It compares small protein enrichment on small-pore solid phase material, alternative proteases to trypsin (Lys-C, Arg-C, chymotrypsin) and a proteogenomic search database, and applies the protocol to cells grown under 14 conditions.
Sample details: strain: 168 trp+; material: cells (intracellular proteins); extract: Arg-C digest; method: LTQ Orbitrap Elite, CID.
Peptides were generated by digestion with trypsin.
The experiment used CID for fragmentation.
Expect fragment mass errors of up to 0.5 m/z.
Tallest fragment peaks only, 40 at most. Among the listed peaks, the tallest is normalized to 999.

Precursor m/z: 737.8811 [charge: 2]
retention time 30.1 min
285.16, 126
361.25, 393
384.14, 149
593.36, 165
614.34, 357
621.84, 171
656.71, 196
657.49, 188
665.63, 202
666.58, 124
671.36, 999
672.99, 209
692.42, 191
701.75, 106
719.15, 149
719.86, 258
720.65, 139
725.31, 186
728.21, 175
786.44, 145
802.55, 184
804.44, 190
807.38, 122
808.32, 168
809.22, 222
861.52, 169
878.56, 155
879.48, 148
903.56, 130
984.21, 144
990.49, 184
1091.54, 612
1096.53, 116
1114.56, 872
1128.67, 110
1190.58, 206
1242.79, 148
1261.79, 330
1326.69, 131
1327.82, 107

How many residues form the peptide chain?
Number of residues: 15.

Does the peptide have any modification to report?
No, none.

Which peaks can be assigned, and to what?
y(3) 361.25; y(6) 614.34; y(7) 671.36; y(8) 802.55; y(9) 903.56; y(10) 990.49; y(11) 1091.54; y(12) 1190.58; y(13) 1261.79; b(3) 285.16; b(4) 384.14; b(8) 804.44; b(9) 861.52; b(12) 1114.56; b(13) 1242.79; b(13)^2 621.84; b(8)-18 786.44; b(12)-18 1096.53

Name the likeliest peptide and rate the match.
NVAVTSTMGPGVKVD [confident]